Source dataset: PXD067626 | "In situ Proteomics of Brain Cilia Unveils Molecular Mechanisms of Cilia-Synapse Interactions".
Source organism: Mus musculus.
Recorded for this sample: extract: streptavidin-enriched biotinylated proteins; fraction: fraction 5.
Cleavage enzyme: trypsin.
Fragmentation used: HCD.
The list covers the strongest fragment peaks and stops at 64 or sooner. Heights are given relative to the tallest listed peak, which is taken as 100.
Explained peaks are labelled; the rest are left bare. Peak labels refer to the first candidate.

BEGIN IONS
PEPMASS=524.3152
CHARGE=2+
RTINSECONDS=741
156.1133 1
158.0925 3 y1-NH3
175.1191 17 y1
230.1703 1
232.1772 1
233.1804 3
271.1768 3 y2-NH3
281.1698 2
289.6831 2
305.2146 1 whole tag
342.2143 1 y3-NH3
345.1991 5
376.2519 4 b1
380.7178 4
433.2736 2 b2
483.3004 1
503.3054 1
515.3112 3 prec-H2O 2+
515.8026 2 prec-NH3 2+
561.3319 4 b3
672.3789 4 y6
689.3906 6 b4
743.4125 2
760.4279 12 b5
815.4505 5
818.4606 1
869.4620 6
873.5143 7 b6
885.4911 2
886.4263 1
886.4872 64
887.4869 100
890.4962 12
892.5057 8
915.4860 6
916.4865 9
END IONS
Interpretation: (+304.21)-AGQQALR
ID confidence: secure
Chemical formula: C38[13C]7H79N13[15N]2O13 | Calculated mass: 1046.6157 Da | Precursor error: +0.1 ppm | Explained intensity: 22% | Protein: Stalled ribosome sensor GCN1 (Gcn1, E9PVA8) | Residues: 1557-1563 | Organism: Mus musculus | Stretches of unproven order: none